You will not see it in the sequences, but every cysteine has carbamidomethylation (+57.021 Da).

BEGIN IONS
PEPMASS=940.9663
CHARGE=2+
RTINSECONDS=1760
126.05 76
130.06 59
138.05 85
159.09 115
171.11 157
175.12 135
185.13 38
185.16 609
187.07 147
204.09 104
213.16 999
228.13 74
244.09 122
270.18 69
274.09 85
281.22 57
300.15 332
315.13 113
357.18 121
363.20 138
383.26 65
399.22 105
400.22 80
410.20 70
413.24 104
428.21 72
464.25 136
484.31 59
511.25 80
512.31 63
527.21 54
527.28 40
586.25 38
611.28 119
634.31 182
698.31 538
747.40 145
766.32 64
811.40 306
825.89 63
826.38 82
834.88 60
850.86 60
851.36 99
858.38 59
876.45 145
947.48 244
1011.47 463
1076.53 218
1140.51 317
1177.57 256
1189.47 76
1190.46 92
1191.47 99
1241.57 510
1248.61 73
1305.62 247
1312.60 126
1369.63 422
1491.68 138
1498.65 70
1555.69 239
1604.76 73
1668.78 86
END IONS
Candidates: {"LVLGEGATEAEISM[Oxidation]TSTR": "99%"}
PTMs: oxidation on M14
Molecular formula: C77H133N21O31S
Monoisotopic mass: 1879.9197 Da
Precursor mass error: -0.9 ppm
Protein: Protein AMBP (AMBP, P02760)
Residues: 68-85
Stretches of unproven order: L1-V2, A10-E11, S16-T17
Fragment annotation:
mz,ion
213.16,b(2)
185.16,a(2)
698.31,y(6)
1241.57,y(11)
1011.47,y(9)
1369.63,y(13)
300.15,internal LGE
1140.51,y(10)
811.40,y(7)
1177.57,y(11)-CH4SO
1305.62,y(13)-CH4SO
947.48,y(9)-CH4SO
1555.69,y(15)
1076.53,y(10)-CH4SO
634.31,y(6)-CH4SO
171.11,internal LG
187.07,internal GE
747.40,y(7)-CH4SO
1491.68,y(15)-CH4SO
363.20,y(3)
464.25,y(4)
175.12,y(1)
1312.60,y(12)
244.09,internal GEG
357.18,internal LGEG
611.28,y(5)
315.13,internal GEGA
399.22,internal VLGE
1668.78,y(16)
826.38,y(16)-NH3^2
1248.61,y(12)-CH4SO
1498.65,y(14)
270.18,internal VLG
383.26,b(4)
512.31,b(5)
825.89,y(16)-H2O^2
834.88,y(16)^2
484.31,a(5)

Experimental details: The sample was prepared from Homo sapiens. The sample: material: urine; clinical group: healthy; extract: protein fraction (ultrafiltration retentate, digested); fraction: fraction 3-5; method: LC-MS/MS, Q Exactive. Fragmented using HCD.